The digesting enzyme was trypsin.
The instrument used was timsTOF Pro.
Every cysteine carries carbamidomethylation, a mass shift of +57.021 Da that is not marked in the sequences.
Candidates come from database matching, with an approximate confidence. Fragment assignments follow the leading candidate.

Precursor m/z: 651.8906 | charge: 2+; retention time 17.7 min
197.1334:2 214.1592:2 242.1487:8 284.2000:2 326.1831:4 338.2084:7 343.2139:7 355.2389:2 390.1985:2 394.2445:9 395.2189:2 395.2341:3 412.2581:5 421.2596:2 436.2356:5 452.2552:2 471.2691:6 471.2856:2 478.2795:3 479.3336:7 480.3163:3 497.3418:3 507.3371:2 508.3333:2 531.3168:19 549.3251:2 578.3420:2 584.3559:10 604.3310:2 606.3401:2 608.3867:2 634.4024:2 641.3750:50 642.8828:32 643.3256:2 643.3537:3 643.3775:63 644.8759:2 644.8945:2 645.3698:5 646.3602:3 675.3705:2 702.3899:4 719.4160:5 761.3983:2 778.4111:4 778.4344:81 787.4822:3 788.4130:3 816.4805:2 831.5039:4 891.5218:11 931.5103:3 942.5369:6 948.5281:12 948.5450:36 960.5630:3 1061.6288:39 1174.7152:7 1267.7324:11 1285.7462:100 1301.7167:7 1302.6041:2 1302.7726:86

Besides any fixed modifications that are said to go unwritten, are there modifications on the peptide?
No, nothing to report.

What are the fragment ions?
- y3 +PAR, 343.2139
- y4 +Q, 471.2691
- y5 +L, 584.3559
- y6 +G, 641.3750
- y7 +H, 778.4344
- y8 +I, 891.5218
- y9 +G, 948.5450
- y10 +L, 1061.6288
- y10(2+), 531.3168
- y11 +I, 1174.7152
- b2 +QI, 242.1487
- b3 +L, 355.2389
- b4 +G, 412.2581
- b7 +IHG, 719.4160
- b9 +LQ, 960.5630
- y3-NH3, 326.1831
- y7-NH3, 761.3983
- y9-NH3, 931.5103
- b3-NH3, 338.2084
- b4-H2O, 394.2445
- b4-NH3, 395.2341
- b5-H2O, 507.3371
- b6-NH3, 645.3698
- b7-NH3, 702.3899
- a2, 214.1592
- p-H2O(2+), 642.8828
- p-NH3(2+), 643.3775
- p, 1302.7726
- int ILG, 284.2000
- int LGIH, 421.2596
- int HGLQ, 436.2356

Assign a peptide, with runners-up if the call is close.
1. QILGIHGLQPAR [high, 99%]

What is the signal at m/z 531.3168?
You are looking at y10(2+) at m/z 531.3168, which corresponds to the last 10 residues (LGIHGLQPAR), charge 2+.

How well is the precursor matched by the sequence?
From the calculated m/z, 651.8857, an error of +7.6 ppm follows.